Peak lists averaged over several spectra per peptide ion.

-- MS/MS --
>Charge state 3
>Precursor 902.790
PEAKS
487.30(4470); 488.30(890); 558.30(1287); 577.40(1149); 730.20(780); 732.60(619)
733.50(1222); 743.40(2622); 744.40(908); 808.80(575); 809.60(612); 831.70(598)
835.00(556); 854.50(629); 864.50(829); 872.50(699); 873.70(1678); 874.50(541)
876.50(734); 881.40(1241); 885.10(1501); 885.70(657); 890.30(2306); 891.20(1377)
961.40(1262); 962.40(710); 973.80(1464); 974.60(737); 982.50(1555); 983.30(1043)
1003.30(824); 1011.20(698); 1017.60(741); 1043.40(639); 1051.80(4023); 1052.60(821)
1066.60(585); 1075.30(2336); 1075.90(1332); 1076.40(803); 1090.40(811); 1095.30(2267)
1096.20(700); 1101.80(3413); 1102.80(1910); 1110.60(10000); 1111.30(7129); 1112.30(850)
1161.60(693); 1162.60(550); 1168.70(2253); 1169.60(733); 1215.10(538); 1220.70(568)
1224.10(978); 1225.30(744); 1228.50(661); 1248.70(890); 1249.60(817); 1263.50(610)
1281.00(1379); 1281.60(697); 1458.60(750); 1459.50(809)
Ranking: {"VSALM[Oxidation]SPGLPHAAPSLAEAFGQAPENK": 0.99}
Modifications: oxidation on M5 | Molecular formula: C119H188N32O38S | Monoisotopic mass: 2705.3483 Da | Matched intensity: 62% | Cleavages seen: 16 of 26 | Protein's organism: Schizosaccharomyces pombe | Order taken from the database: V1-L4, G8-L9, P10-A13, P14-L16, P24-E25
Peak identities: [(487.30, "y4"), (558.30, "y5"), (743.40, "y7"), (890.30, "y8"), (961.40, "y9"), (1090.40, "y10"), (1161.60, "y11"), (1458.60, "y14"), (1003.30, "y20²⁺"), (1051.80, "y21²⁺"), (1095.30, "y22²⁺"), (1168.70, "y23²⁺"), (872.50, "b9"), (1248.70, "b13"), (873.70, "b18²⁺"), (982.50, "b20²⁺"), (1011.20, "b21²⁺"), (1075.30, "b22²⁺"), (1110.60, "b23²⁺"), (1224.10, "b25²⁺"), (1281.00, "b26²⁺"), (854.50, "b9-H2O"), (864.50, "b18-H2O²⁺"), (1101.80, "b23-H2O²⁺"), (488.30, "y4 isotope"), (744.40, "y7 isotope"), (891.20, "y8 isotope"), (962.40, "y9 isotope"), (1162.60, "y11 isotope"), (1249.60, "b13 isotope"), (1459.50, "y14 isotope")]

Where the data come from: Source species: Schizosaccharomyces pombe. Fragmentation = CID. Fragment tolerance: 0.5 m/z.